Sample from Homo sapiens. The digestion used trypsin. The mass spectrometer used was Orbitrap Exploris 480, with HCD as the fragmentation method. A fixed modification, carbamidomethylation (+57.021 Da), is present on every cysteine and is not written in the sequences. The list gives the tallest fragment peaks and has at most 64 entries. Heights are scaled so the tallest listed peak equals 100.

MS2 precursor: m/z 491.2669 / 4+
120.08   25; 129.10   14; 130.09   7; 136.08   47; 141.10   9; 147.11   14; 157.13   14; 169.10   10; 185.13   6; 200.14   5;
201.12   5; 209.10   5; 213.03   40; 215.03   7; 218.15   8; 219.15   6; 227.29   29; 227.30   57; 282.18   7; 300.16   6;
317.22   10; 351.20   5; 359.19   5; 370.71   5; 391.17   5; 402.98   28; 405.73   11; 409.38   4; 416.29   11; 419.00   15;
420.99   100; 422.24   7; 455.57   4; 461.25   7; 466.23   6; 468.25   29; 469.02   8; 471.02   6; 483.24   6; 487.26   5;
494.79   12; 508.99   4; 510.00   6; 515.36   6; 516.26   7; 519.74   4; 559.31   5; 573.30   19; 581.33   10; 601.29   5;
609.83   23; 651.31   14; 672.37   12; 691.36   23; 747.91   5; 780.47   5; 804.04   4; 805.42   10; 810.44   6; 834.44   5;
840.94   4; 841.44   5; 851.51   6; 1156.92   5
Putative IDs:
#1 PALADIYTEHAHQVVVAK [0.99]
Chemical formula: C89H140N24O26 | Theoretical neutral mass: 1961.0371 Da | Explained intensity: 40% | Protein: WD repeat-containing protein 1 (WDR1, O75083) | Protein positions: 48-65 | Order taken from the database: P1-A2, H12-Q13
Fragment assignments:
136.08: Y immonium
468.25: b5
691.36: y12(2+)
609.83: y11(2+)
147.11: y1
129.10: y1-H2O
494.79: y9(2+)
416.29: y4
169.10: b2
581.33: b6
805.42: y14(2+)
317.22: y3
141.10: a2
218.15: y2
516.26: b14(3+)
282.18: b3
130.09: y1-NH3
461.25: y12(3+)
515.36: y5
851.51: y8
483.24: b13(3+)
300.16: internal LAD
559.31: y10(2+)
200.14: y2-H2O
841.44: y15(2+) iso1
747.91: y13(2+)
201.12: y2-NH3
780.47: y7
840.94: y15(2+)